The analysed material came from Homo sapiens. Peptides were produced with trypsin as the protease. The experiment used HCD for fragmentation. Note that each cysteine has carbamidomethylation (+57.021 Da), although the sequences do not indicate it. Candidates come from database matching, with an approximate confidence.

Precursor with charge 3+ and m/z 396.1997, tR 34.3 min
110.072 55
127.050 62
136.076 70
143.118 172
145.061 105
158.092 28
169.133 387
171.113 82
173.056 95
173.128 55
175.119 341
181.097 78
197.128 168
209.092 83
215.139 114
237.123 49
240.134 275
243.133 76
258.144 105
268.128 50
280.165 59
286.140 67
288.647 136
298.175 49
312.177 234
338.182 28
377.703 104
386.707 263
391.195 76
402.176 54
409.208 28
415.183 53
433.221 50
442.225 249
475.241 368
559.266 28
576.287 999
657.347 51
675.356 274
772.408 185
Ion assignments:
y1 +R 175.12
y2 +H 312.18
y3 +Y 475.24
y4 +T 576.29
y4^2 288.65
y5 +V 675.36
y5^2 338.18
y6 +P 772.41
y6^2 386.71
b2 +N(deam)G 173.06
b3 +L 286.14
b4 +E 415.18
y1-NH3 158.09
y4-NH3 559.27
y5-H2O 657.35
y6-H2O^2 377.70
y7-H2O^2 442.23
b3-H2O 268.13
a2 145.06
a3 258.14
internal GL-CO 143.12
internal PV-CO 169.13
internal GL 171.11
internal PV 197.13
internal LE-CO 215.14
internal LE 243.13
internal PVT-H2O 280.17
internal PVT 298.18
internal TYH 402.18
H immonium 110.07
Y immonium 136.08
Candidate: N(deam)GLEPVTYHR (very strong, 99%)
Modified residues: deamidation on N1
Formula: C52H79N15O17
Precursor mass error: -0.5 ppm
Source protein: Rho-related GTP-binding protein RhoD (RHOD, O00212)
Protein's organism: Homo sapiens
Measured neutral mass: 1185.577 Da
Order taken from the database: N1-G2